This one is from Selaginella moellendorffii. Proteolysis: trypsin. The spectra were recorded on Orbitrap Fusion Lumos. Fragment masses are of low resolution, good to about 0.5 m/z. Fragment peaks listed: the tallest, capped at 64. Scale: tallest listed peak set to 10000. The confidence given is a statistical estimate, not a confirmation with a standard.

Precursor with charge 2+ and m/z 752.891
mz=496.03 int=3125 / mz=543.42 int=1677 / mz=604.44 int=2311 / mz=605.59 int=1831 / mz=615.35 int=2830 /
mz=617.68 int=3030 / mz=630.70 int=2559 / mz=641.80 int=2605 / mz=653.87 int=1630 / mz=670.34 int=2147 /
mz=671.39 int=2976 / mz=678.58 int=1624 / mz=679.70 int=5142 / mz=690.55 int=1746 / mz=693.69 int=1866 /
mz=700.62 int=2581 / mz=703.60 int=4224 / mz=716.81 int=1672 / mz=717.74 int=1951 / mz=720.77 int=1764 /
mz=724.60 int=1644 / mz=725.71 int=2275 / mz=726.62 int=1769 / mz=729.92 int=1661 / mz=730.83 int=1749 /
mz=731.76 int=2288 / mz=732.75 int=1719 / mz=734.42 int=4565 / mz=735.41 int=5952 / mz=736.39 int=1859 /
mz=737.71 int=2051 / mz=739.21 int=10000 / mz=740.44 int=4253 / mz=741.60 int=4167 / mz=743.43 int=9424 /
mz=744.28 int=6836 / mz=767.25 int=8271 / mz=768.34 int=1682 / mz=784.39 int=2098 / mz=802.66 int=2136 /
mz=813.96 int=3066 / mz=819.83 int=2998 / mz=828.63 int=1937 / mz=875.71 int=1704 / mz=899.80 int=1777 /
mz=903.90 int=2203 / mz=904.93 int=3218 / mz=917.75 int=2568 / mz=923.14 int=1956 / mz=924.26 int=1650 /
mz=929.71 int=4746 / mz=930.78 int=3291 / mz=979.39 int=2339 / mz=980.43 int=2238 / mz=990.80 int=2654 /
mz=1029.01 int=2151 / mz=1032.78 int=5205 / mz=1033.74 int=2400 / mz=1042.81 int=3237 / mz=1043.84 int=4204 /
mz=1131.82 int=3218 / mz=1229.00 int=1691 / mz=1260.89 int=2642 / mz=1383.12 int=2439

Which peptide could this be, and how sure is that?
FPEVDDVVMVQVK
Certainty: confident, 99%

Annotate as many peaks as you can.
y9 (1032.78) | y12^2 (679.70) | y6 (703.60) | y10 (1131.82) | y11 (1260.89) | y8 (917.75) | y9 M+1 (1033.74) | y5 (604.44) | y7 (802.66)